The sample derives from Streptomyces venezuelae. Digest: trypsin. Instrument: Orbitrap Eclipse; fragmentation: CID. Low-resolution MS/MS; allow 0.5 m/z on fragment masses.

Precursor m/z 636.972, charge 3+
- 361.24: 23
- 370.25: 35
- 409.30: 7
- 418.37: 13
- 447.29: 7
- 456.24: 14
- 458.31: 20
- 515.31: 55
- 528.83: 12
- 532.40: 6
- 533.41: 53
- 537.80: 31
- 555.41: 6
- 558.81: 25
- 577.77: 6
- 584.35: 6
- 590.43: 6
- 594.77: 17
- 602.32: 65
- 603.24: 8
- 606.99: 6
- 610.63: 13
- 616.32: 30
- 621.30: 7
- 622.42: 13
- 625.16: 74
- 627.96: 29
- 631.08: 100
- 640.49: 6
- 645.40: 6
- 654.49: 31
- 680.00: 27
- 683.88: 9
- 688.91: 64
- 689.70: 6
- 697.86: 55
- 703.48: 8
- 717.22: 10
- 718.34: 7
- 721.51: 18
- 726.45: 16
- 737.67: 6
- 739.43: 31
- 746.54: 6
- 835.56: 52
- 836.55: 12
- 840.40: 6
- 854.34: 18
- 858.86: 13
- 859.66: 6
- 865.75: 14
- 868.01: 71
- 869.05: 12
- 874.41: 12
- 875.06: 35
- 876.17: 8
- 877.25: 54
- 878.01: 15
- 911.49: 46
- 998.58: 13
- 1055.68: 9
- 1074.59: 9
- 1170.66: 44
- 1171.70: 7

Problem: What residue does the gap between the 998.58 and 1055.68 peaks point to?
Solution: The step is 57.10; glycine (G) has residue mass 57.02 and matches it.

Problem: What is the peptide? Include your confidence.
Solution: (+304.21)-IDTSNYGDHSGPGER [99%]

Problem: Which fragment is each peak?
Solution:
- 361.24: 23 y3
- 370.25: 35 y7 2+
- 409.30: 7 none
- 418.37: 13 b1
- 447.29: 7 y9-H2O 2+
- 456.24: 14 y9 2+
- 458.31: 20 y4
- 515.31: 55 y5
- 528.83: 12 none
- 532.40: 6 none
- 533.41: 53 b2
- 537.80: 31 y10 2+
- 555.41: 6 none
- 558.81: 25 none
- 577.77: 6 none
- 584.35: 6 y6-H2O
- 590.43: 6 none
- 594.77: 17 y11 2+
- 602.32: 65 y6
- 603.24: 8 y6 M+1
- 606.99: 6 none
- 610.63: 13 none
- 616.32: 30 none
- 621.30: 7 none
- 622.42: 13 none
- 625.16: 74 none
- 627.96: 29 none
- 631.08: 100 p-H2O 3+
- 640.49: 6 none
- 645.40: 6 b9-H2O 2+
- 654.49: 31 b9 2+
- 680.00: 27 y13-H2O 2+
- 683.88: 9 none
- 688.91: 64 y13 2+
- 689.70: 6 none
- 697.86: 55 b10 2+
- 703.48: 8 b4-H2O
- 717.22: 10 none
- 718.34: 7 none
- 721.51: 18 b4
- 726.45: 16 b11 2+
- 737.67: 6 none
- 739.43: 31 y7
- 746.54: 6 y14 2+
- 835.56: 52 b5
- 836.55: 12 b5 M+1
- 840.40: 6 none
- 854.34: 18 y8
- 858.86: 13 none
- 859.66: 6 none
- 865.75: 14 none
- 868.01: 71 b14 2+
- 869.05: 12 none
- 874.41: 12 none
- 875.06: 35 none
- 876.17: 8 none
- 877.25: 54 none
- 878.01: 15 none
- 911.49: 46 y9
- 998.58: 13 b6
- 1055.68: 9 b7
- 1074.59: 9 y10
- 1170.66: 44 b8
- 1171.70: 7 b8 M+1

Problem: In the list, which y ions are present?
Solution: y3, y4, y5, y6, y7, y8, y9, y10, y11, y13 and y14.

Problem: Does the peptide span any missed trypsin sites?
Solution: No site was missed.